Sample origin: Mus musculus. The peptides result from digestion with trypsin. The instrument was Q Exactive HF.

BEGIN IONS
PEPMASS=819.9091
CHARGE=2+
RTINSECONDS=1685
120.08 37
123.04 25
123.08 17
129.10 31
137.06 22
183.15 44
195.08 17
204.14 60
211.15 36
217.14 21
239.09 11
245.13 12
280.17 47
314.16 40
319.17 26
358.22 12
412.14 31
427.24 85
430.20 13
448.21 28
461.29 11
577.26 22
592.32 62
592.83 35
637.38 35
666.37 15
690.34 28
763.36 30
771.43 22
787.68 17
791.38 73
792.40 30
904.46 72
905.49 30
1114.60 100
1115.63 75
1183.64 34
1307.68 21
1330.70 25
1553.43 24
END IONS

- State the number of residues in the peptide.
  Its length is 14 residues.

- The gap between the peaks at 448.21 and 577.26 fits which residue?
  Between the peaks lies a gap of 129.05, matching glutamate (E), for which the residue mass is 129.04.

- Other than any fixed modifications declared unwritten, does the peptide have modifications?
  Yes, phosphorylation on S4.

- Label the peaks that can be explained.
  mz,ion
120.08,immonium F
129.10,y(1)-H2O
183.15,a(2)
204.14,y(2)
211.15,b(2)
217.14,internal PF-CO
245.13,internal PF
319.17,y(3)
358.22,b(3)
427.24,b(4)-H3PO4
430.20,y(4)-H2O
448.21,y(4)
577.26,y(5)
592.32,y(11)-H3PO4 2+
637.38,b(6)-H3PO4
690.34,y(6)
763.36,y(13) 2+
791.38,y(7)
904.46,y(8)
1114.60,y(10)
1183.64,y(11)-H3PO4
1330.70,y(12)-H3PO4

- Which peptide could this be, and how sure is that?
  LPFS(ph)PIITLEEDGK (very strong)

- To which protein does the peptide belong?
  NHS-like protein 2 (Nhsl2, B1AXH1), residues 1025 to 1038.

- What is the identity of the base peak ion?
  Ion: y(10). m/z: 1114.60. Corresponds to the last 10 residues (PIITLEEDGK), charge 1+.